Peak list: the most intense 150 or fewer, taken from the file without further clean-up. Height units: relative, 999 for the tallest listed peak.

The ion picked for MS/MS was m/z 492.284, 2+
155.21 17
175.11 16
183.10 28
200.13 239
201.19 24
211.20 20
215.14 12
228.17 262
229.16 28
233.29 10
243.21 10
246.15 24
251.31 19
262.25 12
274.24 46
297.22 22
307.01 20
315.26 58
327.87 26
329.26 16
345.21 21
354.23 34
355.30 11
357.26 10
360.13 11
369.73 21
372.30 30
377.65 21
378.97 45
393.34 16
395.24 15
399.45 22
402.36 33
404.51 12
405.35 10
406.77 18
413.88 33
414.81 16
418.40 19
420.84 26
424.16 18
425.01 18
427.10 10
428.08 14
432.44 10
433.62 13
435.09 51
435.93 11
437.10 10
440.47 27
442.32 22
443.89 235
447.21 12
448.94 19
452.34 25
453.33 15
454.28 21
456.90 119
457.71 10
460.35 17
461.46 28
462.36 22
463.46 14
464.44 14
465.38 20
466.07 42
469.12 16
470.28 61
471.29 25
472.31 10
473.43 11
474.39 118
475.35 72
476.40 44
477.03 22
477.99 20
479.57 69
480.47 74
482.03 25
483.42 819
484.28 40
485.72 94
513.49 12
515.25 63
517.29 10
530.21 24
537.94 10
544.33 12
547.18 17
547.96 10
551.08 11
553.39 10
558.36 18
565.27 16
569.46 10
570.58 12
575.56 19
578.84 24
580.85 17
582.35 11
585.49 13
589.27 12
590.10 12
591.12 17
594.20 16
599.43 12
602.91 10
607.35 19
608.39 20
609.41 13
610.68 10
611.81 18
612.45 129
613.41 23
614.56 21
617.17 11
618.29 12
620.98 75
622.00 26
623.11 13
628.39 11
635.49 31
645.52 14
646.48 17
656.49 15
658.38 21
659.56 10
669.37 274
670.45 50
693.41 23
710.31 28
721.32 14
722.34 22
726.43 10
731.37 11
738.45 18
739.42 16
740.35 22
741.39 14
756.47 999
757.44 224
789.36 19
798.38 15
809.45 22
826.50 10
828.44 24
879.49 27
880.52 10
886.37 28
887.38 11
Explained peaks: 200.13: a2, 211.20: b2-NH3, 228.17: b2, 274.24: y2, 297.22: b3-H2O, 315.26: b3, 354.23: b4-H2O, 355.30: b4-H2O 13C, 372.30: b4, 402.36: y3, 452.34: b5-NH3, 483.42: precursor-H2O++, 612.45: y5, 613.41: y5 13C, 669.37: y6, 670.45: y6 13C, 693.41: b7-NH3, 756.47: y7, 757.44: y7 13C, 809.45: b8
Suggested sequence: NLSGPLQVR
Probability: 99%
Mods: none | Formula: C42H74N14O13 | Calculated mass: 982.5560 Da | Share of listed intensity explained: 52% | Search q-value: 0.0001 | Neutral mass: 982.553 Da | Order taken from the database: N1-L2, P5-L6

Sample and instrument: Organism of origin: Magallana gigas. Conditions of this sample: material: gill mitochondria; extract: phosphoprotein-enriched mitochondrial proteins. Protein cleavage by trypsin. MS2 resolution: low (0.5 m/z tolerance).